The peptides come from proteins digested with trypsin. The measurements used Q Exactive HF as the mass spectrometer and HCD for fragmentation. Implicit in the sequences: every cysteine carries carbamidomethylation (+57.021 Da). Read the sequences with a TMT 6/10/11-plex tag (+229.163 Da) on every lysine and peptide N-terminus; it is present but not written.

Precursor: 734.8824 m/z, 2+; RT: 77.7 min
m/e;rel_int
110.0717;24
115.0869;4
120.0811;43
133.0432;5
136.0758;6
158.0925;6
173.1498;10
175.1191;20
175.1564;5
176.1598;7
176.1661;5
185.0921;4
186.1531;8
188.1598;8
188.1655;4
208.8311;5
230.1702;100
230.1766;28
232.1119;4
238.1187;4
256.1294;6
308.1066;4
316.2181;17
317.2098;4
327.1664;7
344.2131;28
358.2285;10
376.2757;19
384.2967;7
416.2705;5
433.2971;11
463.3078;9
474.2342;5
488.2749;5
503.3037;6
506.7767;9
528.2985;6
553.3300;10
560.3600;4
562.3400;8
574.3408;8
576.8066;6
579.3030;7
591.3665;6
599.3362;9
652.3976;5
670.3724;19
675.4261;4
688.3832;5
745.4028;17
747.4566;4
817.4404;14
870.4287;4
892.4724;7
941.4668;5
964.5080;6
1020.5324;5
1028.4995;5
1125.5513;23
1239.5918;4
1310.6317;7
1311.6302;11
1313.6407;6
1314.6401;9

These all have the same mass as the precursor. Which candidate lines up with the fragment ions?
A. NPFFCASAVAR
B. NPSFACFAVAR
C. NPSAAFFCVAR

NPSAAFFCVAR, choice C. b and y ions matched in the spectrum: 5 for A, 6 for B and 11 for C.

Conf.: 0.99
Peak assignments: [(175.1191, "y1"), (870.4287, "y7"), (941.4668, "y8"), (1028.4995, "y9"), (1125.5513, "y10"), (344.2131, "b1"), (528.2985, "b3"), (599.3362, "b4"), (670.3724, "b5"), (817.4404, "b6"), (964.5080, "b7"), (158.0925, "y1-NH3"), (316.2181, "a1"), (238.1187, "int. PSA-H2O"), (256.1294, "int. PSA"), (327.1664, "int. PSAA"), (474.2342, "int. PSAAF"), (120.0811, "imm(F)"), (133.0432, "imm(C(cam))"), (230.1702, "cleaved tag")]
Likely co-fragmented peptide: VSHVSTGGGASLELLEGK, charge 3, m/z 733.75; its peaks: y1 376.2757, b2 416.2705, y2 433.2971, b3 553.3300, y3 562.3400, b4 652.3976, y4 675.4261